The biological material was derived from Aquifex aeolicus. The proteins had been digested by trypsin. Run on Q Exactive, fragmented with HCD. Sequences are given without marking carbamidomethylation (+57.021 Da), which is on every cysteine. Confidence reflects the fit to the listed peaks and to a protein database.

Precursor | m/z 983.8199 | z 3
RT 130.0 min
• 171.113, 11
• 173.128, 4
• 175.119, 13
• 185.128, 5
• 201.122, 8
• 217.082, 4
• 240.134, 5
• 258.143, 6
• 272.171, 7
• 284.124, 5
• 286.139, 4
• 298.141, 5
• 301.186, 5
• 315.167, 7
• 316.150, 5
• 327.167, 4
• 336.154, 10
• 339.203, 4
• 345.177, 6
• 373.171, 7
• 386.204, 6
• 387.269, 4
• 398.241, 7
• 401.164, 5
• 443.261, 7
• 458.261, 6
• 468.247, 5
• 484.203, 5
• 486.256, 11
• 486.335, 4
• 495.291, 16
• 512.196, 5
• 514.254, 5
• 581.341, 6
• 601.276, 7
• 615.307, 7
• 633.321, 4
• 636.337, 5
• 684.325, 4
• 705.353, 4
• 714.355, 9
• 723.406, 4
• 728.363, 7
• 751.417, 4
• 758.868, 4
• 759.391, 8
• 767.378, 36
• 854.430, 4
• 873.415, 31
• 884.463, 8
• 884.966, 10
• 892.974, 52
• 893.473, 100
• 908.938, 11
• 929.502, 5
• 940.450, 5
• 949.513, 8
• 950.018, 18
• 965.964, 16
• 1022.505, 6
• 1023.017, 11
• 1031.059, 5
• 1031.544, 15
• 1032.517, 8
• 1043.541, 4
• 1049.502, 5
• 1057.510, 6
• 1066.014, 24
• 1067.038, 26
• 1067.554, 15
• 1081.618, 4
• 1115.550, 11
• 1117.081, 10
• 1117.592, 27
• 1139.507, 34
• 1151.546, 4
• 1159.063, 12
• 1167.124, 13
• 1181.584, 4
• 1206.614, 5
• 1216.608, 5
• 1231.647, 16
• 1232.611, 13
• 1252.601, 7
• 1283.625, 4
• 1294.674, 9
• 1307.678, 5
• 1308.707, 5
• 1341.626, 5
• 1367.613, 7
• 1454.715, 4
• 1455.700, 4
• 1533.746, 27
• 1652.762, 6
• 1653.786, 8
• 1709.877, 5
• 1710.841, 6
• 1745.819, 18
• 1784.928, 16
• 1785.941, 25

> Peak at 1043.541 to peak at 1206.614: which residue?
Gap 163.073: tyrosine (Y), residue mass 163.063.

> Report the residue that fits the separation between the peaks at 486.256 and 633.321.
Gap of 147.065 observed, consistent with residue mass 147.068 for phenylalanine (F).

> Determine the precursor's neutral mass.
Neutral mass = 3 × (m/z − 1.00728) = 2948.438 Da.

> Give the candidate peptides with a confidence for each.
GIVDTFSVSLNAPDPETYNAVCRPAQK
Chance of being right: 99%

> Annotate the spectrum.
- b(2), 171.113
- y(2)-NH3, 258.143
- internal APD, 284.124
- internal VDT-H2O, 298.141
- internal SLN, 315.167
- internal VDT, 316.150
- internal TFS, 336.154
- internal SLNA, 386.204
- y(4), 443.261
- a(5), 458.261
- b(5)-H2O, 468.247
- b(5), 486.256
- b(6)-H2O, 615.307
- b(6), 633.321
- y(13)-NH3++, 758.868
- y(6), 759.391
- y(13)++, 767.378
- y(15)++, 873.415
- y(16)++, 908.938
- y(8), 929.502
- y(17)++, 965.964
- y(18)++, 1022.505
- y(9), 1043.541
- y(19)-NH3++, 1057.510
- y(19)++, 1066.014
- y(20)++, 1115.550
- y(21)++, 1159.063
- y(10), 1206.614
- y(22)++, 1232.611
- y(13), 1533.746
- y(15), 1745.819

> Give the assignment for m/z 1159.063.
The peak at m/z 1159.063 is assigned to y(21)++, which represents the last 21 residues (SVSLNAPDPETYNAVCRPAQK), charge 2+.

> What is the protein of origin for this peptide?
Radical SAM core domain-containing protein (aq_2060, O67843), residues 373 to 399.

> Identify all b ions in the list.
b2, b5 and b6.